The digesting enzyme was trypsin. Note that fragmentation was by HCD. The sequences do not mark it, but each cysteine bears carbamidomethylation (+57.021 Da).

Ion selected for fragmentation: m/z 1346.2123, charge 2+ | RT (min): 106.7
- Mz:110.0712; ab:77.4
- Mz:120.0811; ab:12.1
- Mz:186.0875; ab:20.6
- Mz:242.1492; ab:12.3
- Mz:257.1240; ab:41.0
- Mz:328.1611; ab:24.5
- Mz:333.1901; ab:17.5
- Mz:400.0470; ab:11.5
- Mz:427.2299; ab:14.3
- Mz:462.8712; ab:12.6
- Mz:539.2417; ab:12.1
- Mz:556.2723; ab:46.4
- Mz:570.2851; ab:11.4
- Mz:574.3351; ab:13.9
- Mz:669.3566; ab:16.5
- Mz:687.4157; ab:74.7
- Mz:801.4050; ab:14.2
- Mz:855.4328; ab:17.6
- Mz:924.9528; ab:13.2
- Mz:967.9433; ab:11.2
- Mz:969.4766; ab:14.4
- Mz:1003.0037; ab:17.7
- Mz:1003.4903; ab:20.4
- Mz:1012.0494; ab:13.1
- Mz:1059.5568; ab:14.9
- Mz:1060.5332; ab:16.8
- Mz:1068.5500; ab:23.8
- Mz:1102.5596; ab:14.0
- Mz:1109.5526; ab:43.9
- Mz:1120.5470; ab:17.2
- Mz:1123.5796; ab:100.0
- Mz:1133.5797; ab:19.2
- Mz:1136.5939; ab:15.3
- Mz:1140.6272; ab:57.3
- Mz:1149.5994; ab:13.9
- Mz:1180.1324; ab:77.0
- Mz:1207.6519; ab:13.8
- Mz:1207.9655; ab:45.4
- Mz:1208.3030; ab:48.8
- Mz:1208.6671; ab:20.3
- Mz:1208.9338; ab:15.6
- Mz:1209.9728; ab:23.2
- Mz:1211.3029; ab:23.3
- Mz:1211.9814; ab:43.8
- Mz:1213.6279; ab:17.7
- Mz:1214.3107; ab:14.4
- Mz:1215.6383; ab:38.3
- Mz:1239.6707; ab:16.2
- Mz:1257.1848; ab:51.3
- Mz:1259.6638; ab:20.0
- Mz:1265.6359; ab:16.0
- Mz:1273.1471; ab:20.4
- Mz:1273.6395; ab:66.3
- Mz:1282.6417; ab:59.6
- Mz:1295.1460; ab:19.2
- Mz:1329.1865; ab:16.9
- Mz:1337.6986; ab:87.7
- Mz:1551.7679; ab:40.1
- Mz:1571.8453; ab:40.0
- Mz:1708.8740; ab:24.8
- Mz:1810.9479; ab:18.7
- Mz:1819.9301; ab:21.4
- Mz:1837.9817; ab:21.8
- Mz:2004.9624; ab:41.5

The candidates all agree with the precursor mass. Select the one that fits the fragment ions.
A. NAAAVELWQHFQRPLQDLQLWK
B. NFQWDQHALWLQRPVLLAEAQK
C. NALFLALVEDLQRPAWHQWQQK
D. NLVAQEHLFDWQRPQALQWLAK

Option A, NAAAVELWQHFQRPLQDLQLWK.

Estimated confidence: firm
Peaks accounted for: y2 = 333.19 | y4 = 574.34 | y5 = 687.42 | y9 = 1140.63 | y12 = 1571.85 | y15++ = 1012.05 | b2 = 186.09 | b3 = 257.12 | b4 = 328.16 | b5 = 427.23 | b6 = 556.27 | b7 = 669.36 | b8 = 855.43 | b10 = 1120.55 | b13 = 1551.77 | b17++ = 1003.00 | b18++ = 1059.56 | b19++ = 1123.58 | b20++ = 1180.13 | b21++ = 1273.15 | y14-NH3 = 1819.93 | b6-NH3 = 539.24 | b10-H2O = 1102.56 | p-NH3++ = 1337.70 | int LQ = 242.15 | immonium H = 110.07 | immonium F = 120.08